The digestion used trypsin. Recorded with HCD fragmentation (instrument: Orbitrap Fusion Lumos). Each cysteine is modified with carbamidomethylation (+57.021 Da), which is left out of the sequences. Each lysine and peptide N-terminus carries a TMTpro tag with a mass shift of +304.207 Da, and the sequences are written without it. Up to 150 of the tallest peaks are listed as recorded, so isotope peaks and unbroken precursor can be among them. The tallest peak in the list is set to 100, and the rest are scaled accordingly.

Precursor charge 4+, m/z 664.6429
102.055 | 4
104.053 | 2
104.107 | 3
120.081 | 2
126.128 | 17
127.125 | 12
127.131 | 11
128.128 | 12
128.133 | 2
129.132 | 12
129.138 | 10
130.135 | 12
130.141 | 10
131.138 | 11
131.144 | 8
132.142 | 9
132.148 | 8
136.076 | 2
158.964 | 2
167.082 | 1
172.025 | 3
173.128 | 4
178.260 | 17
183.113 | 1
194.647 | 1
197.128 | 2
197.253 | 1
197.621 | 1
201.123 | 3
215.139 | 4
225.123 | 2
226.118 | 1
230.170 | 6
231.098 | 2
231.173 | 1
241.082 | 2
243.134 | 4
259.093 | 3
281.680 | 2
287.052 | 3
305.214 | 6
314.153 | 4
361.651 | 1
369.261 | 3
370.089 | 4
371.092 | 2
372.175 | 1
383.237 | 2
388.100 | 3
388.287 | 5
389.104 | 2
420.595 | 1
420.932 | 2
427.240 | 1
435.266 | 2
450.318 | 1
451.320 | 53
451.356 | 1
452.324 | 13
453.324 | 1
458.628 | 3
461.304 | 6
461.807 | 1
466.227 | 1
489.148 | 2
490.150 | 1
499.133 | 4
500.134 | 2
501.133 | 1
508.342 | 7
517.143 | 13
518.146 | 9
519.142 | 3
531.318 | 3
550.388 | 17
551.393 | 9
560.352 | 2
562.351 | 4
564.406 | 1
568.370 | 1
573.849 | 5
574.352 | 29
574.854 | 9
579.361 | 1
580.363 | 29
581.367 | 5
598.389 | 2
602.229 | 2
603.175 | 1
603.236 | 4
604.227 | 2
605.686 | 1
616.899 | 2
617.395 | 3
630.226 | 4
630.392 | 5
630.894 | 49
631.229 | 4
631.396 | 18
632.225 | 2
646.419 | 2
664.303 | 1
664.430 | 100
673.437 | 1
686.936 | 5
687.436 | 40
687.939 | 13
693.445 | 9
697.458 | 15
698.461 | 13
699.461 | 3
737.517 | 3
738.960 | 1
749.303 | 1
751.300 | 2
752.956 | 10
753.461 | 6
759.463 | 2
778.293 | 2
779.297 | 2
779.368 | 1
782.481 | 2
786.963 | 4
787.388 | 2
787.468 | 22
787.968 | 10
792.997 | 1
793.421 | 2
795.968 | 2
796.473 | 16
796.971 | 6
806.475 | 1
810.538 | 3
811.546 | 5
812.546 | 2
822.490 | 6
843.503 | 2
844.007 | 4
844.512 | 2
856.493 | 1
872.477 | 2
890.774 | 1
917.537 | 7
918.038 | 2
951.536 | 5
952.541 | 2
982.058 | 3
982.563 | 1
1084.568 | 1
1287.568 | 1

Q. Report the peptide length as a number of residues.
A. 15 residues.

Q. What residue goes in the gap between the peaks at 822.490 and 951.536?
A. Observed 129.046, residue mass 129.043, matched to glutamate (E).

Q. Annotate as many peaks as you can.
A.
451.320 y1
580.363 y2
693.445 y3
822.490 y4
951.536 y5
737.517 b1
369.261 b1++
461.304 b3++
574.352 b5++
630.894 b6++
687.436 b7++
752.956 b8++
796.473 b9++
917.537 b11++
982.058 b12++
562.351 y2-H2O
281.680 y2-H2O++
787.468 b9-H2O++
844.007 b10-H2O++
173.128 int. SL-CO
183.113 int. SL-H2O
201.123 int. SL
215.139 int. EI-CO
225.123 int. EI-H2O
231.098 int. EE-CO
241.082 int. EE-H2O
243.134 int. EI
259.093 int. EE
372.175 int. LEE
102.055 imm. E
104.053 imm. M
305.214 intact tag
126.128 tag reporter
127.125 tag reporter
127.131 tag reporter
128.128 tag reporter
128.133 tag reporter
129.132 tag reporter
129.138 tag reporter
130.135 tag reporter
130.141 tag reporter
131.138 tag reporter
131.144 tag reporter
132.142 tag reporter
132.148 tag reporter
452.324 y1 M+1
453.324 y1 M+2
461.807 b3++ M+1
574.854 b5++ M+1
581.367 y2 M+1
631.396 b6++ M+1
687.939 b7++ M+1
753.461 b8++ M+1
787.968 b9-H2O++ M+1
796.971 b9++ M+1
844.512 b10-H2O++ M+1
918.038 b11++ M+1
952.541 y5 M+1
982.563 b12++ M+1

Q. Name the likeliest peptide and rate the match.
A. KPSPEILMSLEELEK
Conf.: near certain, 99%

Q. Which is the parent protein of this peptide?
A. Intermembrane lipid transfer protein VPS13A (Vps13a, Q5H8C4), residues 377 to 391.